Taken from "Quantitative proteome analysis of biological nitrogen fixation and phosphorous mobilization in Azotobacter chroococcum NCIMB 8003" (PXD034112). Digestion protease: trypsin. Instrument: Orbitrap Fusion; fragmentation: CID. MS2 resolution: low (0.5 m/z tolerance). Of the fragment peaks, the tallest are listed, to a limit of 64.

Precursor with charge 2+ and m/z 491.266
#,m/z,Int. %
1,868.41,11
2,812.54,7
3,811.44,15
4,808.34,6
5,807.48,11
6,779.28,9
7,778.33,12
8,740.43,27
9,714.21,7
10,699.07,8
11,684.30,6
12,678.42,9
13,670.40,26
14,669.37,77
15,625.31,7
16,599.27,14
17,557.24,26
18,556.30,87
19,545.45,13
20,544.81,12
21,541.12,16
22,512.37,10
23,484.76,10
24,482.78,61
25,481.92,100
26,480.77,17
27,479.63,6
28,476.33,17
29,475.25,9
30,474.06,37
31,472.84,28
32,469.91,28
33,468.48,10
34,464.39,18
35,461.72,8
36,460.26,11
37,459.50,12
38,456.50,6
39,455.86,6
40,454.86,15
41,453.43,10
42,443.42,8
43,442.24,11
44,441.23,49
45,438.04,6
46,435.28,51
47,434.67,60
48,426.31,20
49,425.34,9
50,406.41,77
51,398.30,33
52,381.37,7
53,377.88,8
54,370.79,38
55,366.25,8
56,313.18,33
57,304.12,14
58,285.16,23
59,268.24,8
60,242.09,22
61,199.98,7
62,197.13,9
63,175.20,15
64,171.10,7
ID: LGAAIDHER, 50% / LGAALDHER, 50%
Leucine and isoleucine cannot be told apart here.
Observed mass: 980.517 Da
Identified fragments for the leading candidate:
b2 171.10
y1 175.20
b3 242.09
y2 304.12
b4 313.18
y6^2+ 370.79
y7^2+ 406.41
b5 426.31
y8^2+ 434.67
y3 441.23
y3 13C 442.24
y4 556.30
y4 13C 557.24
y5 669.37
y5 13C 670.40
b7 678.42
y6 740.43
b8 807.48
b8 13C 808.34
y7 811.44
y7 13C 812.54
y8 868.41